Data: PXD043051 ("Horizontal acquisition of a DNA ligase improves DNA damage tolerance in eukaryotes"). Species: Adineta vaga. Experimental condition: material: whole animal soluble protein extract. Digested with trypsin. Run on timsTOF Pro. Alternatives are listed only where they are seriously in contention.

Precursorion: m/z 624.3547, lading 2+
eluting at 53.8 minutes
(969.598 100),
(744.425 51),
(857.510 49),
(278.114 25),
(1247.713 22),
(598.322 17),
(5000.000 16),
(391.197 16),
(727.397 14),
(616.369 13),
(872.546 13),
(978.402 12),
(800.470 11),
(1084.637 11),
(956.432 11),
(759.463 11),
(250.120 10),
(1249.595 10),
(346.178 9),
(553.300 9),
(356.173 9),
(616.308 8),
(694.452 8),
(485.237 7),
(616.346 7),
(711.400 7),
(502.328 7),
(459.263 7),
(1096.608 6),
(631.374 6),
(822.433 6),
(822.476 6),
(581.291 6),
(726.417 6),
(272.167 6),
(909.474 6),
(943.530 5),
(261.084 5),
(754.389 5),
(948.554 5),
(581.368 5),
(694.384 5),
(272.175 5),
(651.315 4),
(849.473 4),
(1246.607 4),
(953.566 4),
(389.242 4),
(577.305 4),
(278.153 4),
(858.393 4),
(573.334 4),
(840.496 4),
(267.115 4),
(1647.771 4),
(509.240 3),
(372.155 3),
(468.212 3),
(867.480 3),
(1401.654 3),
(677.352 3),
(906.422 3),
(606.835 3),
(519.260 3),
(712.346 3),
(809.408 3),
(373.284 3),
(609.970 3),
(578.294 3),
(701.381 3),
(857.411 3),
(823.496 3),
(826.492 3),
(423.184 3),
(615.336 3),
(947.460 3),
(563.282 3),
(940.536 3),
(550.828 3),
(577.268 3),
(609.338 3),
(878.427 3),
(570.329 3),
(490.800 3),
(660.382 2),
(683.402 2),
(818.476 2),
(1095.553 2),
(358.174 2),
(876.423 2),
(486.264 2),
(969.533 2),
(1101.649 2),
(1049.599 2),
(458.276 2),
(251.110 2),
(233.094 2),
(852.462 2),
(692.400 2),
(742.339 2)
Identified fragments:
744.425,y6
857.510,y7
278.114,b2
391.197,b3
727.397,y6-NH3
616.369,y5
1084.637,y9
250.120,a2
485.237,internal-IQNE
502.328,y4
726.417,y6-H2O
261.084,b2-NH3
953.566,y8-NH3
858.393,b7-NH3
372.155,internal-QNE
373.284,y3
857.411,b7-H2O
Top candidate: YNIIQNELIK
Estimated confidence: 0.99
Molecular formula: C57H94N14O17 | Error: +2.2 ppm | Cleavages seen: 7 of 9 | Precursor neutral mass: 1246.695 Da | Order not shown by the fragments: L8-K10